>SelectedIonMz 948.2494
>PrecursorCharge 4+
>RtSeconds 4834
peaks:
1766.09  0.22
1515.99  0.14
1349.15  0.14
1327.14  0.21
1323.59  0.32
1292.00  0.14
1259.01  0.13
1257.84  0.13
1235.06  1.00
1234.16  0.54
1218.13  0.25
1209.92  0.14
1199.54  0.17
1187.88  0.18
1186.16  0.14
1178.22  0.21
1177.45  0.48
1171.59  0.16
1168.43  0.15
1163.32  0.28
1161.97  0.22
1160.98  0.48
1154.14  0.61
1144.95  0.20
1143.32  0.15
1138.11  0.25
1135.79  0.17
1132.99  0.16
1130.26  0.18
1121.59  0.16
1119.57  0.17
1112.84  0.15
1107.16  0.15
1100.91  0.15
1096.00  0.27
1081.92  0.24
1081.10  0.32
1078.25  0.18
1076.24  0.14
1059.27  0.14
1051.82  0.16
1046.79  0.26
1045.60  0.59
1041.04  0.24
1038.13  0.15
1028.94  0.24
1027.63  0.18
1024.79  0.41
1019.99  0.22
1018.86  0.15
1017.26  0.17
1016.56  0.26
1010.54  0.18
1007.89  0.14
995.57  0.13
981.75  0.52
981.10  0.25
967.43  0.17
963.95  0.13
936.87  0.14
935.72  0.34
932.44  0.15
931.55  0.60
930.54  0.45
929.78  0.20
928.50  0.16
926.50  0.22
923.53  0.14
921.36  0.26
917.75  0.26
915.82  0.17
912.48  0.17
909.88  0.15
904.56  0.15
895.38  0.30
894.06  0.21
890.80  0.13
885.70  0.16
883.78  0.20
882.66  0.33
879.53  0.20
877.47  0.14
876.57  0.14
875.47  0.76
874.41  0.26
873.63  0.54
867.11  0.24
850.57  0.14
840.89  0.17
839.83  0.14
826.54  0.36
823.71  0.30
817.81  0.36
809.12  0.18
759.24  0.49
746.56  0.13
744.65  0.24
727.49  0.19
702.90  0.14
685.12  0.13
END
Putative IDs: unassigned

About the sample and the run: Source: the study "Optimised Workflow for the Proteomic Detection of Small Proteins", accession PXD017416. The sample comes from Bacillus subtilis subsp. subtilis str. 168. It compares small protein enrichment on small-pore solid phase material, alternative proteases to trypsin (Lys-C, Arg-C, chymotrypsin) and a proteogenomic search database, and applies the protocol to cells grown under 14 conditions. Sample details: strain: 168 trp+; material: cells (intracellular proteins); extract: Lys-C digest; method: LTQ Orbitrap Elite, CID. The peptides result from digestion with trypsin. Dissociation method: CID. Fragments were measured at unit resolution, so match them within 0.5 m/z.